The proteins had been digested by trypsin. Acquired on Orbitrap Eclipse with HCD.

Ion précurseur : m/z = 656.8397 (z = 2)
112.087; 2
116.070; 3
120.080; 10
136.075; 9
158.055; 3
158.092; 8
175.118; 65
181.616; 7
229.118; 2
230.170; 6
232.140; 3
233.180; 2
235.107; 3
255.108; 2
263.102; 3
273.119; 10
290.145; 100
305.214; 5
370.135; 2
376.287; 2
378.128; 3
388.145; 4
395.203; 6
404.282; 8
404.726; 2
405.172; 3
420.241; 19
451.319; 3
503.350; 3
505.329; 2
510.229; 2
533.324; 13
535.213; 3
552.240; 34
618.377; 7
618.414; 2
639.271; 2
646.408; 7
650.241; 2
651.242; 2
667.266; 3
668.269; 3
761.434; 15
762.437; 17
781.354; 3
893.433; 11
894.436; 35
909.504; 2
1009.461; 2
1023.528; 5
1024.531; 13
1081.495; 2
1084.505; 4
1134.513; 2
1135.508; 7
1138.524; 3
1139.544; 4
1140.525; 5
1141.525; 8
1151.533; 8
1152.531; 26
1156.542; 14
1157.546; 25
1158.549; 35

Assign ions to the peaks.
175.12 = y1 +R, 290.15 = y2 +D, 405.17 = y3 +D, 552.24 = y4 +F, 667.27 = y5 +D, 893.43 = y7 +LI, 420.24 = b1 +(tmtpro)-D, 533.32 = b2 +L, 646.41 = b3 +I, 761.43 = b4 +D, 1023.53 = b6 +FD, 158.09 = y1-NH3, 273.12 = y2-NH3, 388.15 = y3-NH3, 535.21 = y4-NH3, 650.24 = y5-NH3, 505.33 = a2, 618.41 = a3, 229.12 = ID internal, 235.11 = DF-CO internal, 263.10 = DF internal, 378.13 = DFD internal, 112.09 = imm(R-NH3), 120.08 = imm(F), 305.21 = cleaved tag

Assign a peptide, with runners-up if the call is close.
(tmtpro)-DLIDFDDR
Estimated confidence: 0.99
Close rivals: none close

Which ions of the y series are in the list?
y1, y2, y3, y4, y5 and y7.

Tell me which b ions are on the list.
b1, b2, b3, b4 and b6.

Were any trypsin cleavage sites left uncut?
There are none.